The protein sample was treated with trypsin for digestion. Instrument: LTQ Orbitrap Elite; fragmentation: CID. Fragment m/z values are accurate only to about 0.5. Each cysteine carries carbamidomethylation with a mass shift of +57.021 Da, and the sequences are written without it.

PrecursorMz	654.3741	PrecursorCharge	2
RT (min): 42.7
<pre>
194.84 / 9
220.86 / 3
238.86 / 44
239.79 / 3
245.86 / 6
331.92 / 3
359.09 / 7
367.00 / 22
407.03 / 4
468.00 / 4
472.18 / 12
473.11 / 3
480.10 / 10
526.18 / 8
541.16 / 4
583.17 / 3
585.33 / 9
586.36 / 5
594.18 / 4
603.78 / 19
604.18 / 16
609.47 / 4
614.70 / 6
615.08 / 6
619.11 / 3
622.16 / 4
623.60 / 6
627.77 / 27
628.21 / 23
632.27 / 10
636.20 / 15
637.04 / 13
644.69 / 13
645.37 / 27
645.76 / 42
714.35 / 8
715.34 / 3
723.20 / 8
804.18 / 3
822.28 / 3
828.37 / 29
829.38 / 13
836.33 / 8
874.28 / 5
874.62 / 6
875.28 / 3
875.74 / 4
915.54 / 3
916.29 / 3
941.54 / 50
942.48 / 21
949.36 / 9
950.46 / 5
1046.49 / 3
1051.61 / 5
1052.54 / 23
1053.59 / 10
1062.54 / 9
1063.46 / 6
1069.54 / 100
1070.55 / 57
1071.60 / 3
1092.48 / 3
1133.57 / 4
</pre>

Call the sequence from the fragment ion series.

A precursor at m/z 654.3741 with charge 2+ means a neutral mass of 1306.734 Da.

y ladder, starting at 19.018 for water plus a proton, read from the C-terminus:
y 359.09: +340.07 = an unread stretch
y 472.18: +113.09 = L/I
y 585.33: +113.15 = L/I
y 714.35: +129.02 = E
y 828.37: +114.02 = N
y 941.54: +113.17 = L/I
y 1069.54: +128.00 = K/Q
Remainder from the last y ion to MH+: 238.20 = a gap that may be H + T (this step gives no order)

b ions, from the N-terminus, starting at a proton (1.007):
b2 238.86: +237.85 = a gap that may be H + T (this step gives no order)
b3 367.00: +128.14 = K/Q
b4 480.10: +113.10 = L/I
b5 594.18: +114.08 = N
b6 723.20: +129.02 = E
b7 836.33: +113.13 = L/I
b8 949.36: +113.03 = L/I
b9 1062.54: +113.18 = L/I
b10 1133.57: +71.03 = A
What is left from the last b ion to MH+ less water: 156.16 = R

Putting the steps together: <gap 237.85>(K/Q)LNELLLAR. This is not a full sequence. L is written for L/I.

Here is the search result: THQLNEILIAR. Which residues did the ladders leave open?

237.85 Da is TH, whose residues add up to 238.107.
Whole peptide: calculated 1306.736 Da, measured 1306.734.

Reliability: 0.99
What each peak is: b2 = 238.86 | y3 = 359.09 | b3 = 367.00 | y4 = 472.18 | y4 13C = 473.11 | b4 = 480.10 | y5 = 585.33 | b5 = 594.18 | y10++ = 603.78 | prec-H2O++ = 645.37 | y6 = 714.35 | y6 13C = 715.34 | b6 = 723.20 | y7 = 828.37 | y7 13C = 829.38 | b7 = 836.33 | y8 = 941.54 | y8 13C = 942.48 | b8 = 949.36 | b8 13C = 950.46 | y9-H2O = 1051.61 | y9-NH3 = 1052.54 | y9-NH3 13C = 1053.59 | b9 = 1062.54 | b9 13C = 1063.46 | y9 = 1069.54 | y9 13C = 1070.55 | b10 = 1133.57